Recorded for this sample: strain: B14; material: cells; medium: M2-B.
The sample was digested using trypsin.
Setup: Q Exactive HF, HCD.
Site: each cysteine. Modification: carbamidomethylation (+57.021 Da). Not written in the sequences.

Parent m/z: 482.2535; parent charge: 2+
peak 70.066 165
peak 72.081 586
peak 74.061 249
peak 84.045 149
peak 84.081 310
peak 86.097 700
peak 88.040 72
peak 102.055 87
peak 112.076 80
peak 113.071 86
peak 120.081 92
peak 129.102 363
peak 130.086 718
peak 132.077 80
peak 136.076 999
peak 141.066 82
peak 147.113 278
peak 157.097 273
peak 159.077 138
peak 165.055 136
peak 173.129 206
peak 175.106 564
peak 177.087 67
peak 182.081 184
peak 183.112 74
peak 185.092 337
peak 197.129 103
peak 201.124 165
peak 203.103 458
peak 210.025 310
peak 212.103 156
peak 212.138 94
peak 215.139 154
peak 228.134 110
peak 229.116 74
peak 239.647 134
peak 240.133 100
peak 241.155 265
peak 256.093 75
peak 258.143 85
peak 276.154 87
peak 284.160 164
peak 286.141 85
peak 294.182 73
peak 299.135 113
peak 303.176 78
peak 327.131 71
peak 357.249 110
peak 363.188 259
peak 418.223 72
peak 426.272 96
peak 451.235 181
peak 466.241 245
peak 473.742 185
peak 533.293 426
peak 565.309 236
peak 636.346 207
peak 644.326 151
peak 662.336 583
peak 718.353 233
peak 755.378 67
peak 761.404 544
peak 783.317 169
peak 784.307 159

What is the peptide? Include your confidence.
TTVEGLSEK
Confidence: almost certain
Other possibilities: n/a

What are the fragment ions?
- Imm-V, 72.081
- a1, 74.061
- Imm-E-H2O, 84.045
- Imm-K-NH3, 84.081
- Imm-L/I, 86.097
- Imm-E, 102.055
- y1-H2O, 129.102
- y1-NH3, 130.086
- y1, 147.113
- internal-TV-CO, 173.129
- a2, 175.106
- internal-TV-H2O, 183.112
- b2-H2O, 185.092
- internal-TV, 201.124
- b2, 203.103
- internal-VE, 229.116
- y2-H2O, 258.143
- y2, 276.154
- b3-H2O, 284.160
- internal-VEG, 286.141
- y3, 363.188
- precursor-NH3(2+), 473.742
- y5, 533.293
- y6-H2O, 644.326
- y6, 662.336
- y7, 761.404